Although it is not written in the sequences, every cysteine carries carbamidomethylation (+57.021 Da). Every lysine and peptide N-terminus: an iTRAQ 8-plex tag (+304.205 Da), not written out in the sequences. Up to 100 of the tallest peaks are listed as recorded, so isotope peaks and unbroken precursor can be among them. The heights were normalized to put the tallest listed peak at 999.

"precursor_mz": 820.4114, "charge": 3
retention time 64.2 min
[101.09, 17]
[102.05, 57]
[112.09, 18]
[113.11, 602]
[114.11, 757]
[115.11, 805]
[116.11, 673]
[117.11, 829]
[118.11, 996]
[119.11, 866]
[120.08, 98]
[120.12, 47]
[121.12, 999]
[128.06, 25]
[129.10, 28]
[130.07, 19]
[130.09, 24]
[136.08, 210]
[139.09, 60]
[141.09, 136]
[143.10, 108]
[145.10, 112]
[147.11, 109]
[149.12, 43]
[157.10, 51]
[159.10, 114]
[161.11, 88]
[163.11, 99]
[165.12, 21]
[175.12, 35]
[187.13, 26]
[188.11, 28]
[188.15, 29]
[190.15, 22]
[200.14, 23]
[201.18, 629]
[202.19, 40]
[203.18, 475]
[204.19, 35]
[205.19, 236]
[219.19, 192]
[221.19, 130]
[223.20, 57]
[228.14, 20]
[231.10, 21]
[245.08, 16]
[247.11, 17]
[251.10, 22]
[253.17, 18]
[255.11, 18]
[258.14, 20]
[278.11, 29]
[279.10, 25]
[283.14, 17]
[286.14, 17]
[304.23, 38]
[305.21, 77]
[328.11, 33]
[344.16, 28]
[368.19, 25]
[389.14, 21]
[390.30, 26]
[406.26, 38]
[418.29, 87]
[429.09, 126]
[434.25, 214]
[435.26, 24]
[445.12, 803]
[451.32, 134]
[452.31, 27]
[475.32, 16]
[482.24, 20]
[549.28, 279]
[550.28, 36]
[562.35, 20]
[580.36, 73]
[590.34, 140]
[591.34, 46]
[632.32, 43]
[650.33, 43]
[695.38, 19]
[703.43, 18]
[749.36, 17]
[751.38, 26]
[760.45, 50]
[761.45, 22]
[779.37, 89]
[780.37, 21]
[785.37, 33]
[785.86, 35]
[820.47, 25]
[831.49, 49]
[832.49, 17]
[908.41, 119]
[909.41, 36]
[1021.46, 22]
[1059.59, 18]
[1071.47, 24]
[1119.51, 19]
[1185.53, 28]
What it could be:
1) EDTEEYNLRDYFEK, confident, 99%
PTMs: only the fixed ones | Precursor mass error: +0.4 ppm | Intensity explained: 62% | Bond coverage: 9 of 13 | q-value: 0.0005 | Precursor neutral mass: 2458.212 Da
Fragment ions:
* 451.32 = y1
* 580.36 = y2
* 434.25 = b1
* 549.28 = b2
* 650.33 = b3
* 779.37 = b4
* 908.41 = b5
* 1071.47 = b6
* 785.37 = b10++
* 562.35 = y2-H2O
* 632.32 = b3-H2O
* 406.26 = a1
* 751.38 = a4
* 102.05 = Imm-E
* 112.09 = Imm-R-NH3
* 136.08 = Imm-Y
* 305.21 = intact tag
* 113.11 = reporter
* 114.11 = reporter
* 115.11 = reporter
* 116.11 = reporter
* 117.11 = reporter
* 118.11 = reporter
* 119.11 = reporter
* 120.12 = reporter
* 121.12 = reporter
* 435.26 = b1 13C
* 452.31 = y1 13C
* 550.28 = b2 13C
* 780.37 = b4 13C
* 785.86 = b10++ 13C
* 909.41 = b5 13C

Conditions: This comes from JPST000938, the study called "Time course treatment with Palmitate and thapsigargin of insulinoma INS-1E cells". The sample comes from Rattus rattus. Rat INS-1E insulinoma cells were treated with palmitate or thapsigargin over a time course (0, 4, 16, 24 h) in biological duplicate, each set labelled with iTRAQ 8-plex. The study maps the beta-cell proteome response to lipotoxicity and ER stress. Conditions of this sample: material: INS-1E insulinoma cells; strain: INS-1E. Proteins were subjected to digestion with trypsin. Fragmentation by HCD; spectra measured on LTQ Orbitrap Velos.